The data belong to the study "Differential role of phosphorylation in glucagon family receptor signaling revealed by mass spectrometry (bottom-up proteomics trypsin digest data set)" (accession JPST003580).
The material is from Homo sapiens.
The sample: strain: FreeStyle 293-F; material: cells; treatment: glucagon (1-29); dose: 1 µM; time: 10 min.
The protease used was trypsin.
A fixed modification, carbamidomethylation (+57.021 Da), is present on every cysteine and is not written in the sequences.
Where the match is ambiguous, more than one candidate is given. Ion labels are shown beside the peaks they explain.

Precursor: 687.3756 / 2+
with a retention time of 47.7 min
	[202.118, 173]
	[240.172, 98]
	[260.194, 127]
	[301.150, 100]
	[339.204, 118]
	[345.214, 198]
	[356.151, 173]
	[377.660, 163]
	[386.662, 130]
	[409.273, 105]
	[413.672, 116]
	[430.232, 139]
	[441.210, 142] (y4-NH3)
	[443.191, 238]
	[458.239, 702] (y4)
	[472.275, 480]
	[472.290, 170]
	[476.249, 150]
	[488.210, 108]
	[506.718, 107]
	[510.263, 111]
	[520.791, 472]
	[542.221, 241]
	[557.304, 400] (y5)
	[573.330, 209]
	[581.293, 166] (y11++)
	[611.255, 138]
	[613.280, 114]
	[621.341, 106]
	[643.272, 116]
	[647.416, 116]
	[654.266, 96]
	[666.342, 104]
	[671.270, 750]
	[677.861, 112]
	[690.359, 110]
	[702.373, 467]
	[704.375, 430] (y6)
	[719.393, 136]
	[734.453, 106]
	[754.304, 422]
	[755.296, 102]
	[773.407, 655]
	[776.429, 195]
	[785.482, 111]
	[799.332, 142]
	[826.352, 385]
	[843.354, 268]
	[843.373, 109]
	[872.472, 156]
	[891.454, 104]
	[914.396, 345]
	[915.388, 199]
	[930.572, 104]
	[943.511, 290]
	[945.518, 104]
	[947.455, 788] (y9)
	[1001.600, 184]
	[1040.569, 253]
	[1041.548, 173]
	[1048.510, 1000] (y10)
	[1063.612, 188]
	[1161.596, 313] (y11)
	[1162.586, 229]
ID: VIITGDAFVPGER 0.99
Formula: C62H100N16O19
Error: +1.2 ppm
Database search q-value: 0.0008
Protein: Lysocardiolipin acyltransferase 1 (LCLAT1, Q6UWP7)
Residues: 104-116
Species: Homo sapiens